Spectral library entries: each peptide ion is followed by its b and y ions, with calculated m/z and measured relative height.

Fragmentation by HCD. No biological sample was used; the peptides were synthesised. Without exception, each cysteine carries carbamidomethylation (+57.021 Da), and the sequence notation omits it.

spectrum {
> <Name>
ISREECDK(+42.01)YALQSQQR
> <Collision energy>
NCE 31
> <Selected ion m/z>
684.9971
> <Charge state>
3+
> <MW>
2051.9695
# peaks
175.119(0.12) y1+
303.178(0.11) y2+
323.667(0.05) y5++
357.224(0.03) b3+
380.209(0.05) y6++
431.236(0.13) y3+
486.267(0.02) b4+
518.268(0.77) y4+
530.740(0.32) b8++
612.272(0.17) b9++
615.310(0.08) b5+
646.327(1.00) y5+
647.790(0.11) b10++
759.411(0.90) y6+
775.340(0.06) b6+
830.448(0.91) y7+
890.367(0.34) b7+
926.934(0.02) y14++
970.450(0.07) y15++
993.511(0.42) y8+
1060.473(0.58) b8+
1163.617(0.01) y9+
1223.536(0.16) b9+
1294.573(0.29) b10+
1407.657(0.07) b11+
}

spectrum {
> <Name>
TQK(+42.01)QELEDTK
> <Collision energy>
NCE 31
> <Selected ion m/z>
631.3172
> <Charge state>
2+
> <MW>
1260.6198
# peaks
147.113(0.15) y1+
230.114(0.46) b2+
248.160(0.54) y2+
363.187(0.23) y3+
400.219(0.31) b3+
492.230(0.26) y4+
516.764(0.12) y8++
528.278(0.04) b4+
580.793(0.04) y9++
605.314(0.35) y5+
657.320(0.05) b5+
734.357(0.40) y6+
770.404(0.01) b6+
862.415(0.46) y7+
1032.521(1.00) y8+
}

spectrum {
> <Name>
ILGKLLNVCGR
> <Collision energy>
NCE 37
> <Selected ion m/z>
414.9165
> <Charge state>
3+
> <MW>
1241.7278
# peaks
175.119(0.16) y1+
227.175(0.11) b2+
232.140(0.14) y2+
392.171(0.39) y3+
412.292(0.31) b4+
480.276(0.06) y8++
491.239(0.31) y4+
508.787(0.03) y9++
525.376(0.06) b5+
605.282(0.72) y5+
718.366(1.00) y6+
831.451(0.73) y7+
959.545(0.02) y8+
1016.567(0.04) y9+
}

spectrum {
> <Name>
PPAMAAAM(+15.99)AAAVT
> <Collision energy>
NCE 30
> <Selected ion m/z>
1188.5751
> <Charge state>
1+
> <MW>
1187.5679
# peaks
195.113(0.07) b2+
266.150(0.31) b3+
397.190(0.63) b4+
468.228(0.91) b5+
539.265(0.96) b6+
610.302(1.00) b7+
757.337(0.44) b8+
828.374(0.47) b9+
899.411(0.50) b10+
970.448(0.78) b11+
1069.517(0.68) b12+
}

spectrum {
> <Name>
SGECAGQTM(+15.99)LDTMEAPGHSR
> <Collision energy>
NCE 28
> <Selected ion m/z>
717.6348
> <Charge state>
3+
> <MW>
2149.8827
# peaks
145.061(0.16) b2+
175.119(0.04) y1+
262.151(0.08) y2+
274.103(0.21) b3+
277.146(0.22) y5++
312.664(0.10) y6++
399.210(0.05) y3+
434.134(0.14) b4+
442.706(0.02) y8++
456.231(0.07) y4+
493.230(0.05) y9++
505.171(0.19) b5+
550.743(0.02) y10++
553.284(1.00) y5+
562.193(0.03) b6+
607.285(0.07) y11++
624.321(0.34) y6+
680.803(0.11) y12++
690.251(0.08) b7+
731.327(0.29) y13++
753.364(0.34) y7+
791.299(0.04) b8+
795.356(0.09) y14++
823.867(0.66) y15++
859.385(0.41) y16++
884.404(0.14) y8+
938.334(0.04) b9+
939.401(0.28) y17++
985.452(0.19) y9+
1003.922(0.02) y18++
1032.433(0.01) y19++
1051.418(0.04) b10+
1100.479(0.14) y10+
1166.445(0.02) b11+
1213.563(0.07) y11+
1267.493(0.04) b12+
1360.598(0.02) y12+
1461.646(0.01) y13+
}

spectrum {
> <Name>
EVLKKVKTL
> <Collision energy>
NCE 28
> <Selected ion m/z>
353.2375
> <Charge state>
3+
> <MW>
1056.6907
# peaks
132.102(0.24) y1+
229.118(0.03) b2+
230.660(0.03) y4++
233.150(0.14) y2+
294.708(0.05) y5++
358.755(0.42) y6++
361.245(0.19) y3+
413.281(0.13) b7++
415.297(0.37) y7++
460.313(0.15) y4+
463.805(1.00) b8++
470.297(0.04) b4+
588.408(0.31) y5+
697.461(0.01) b6+
716.503(0.15) y6+
}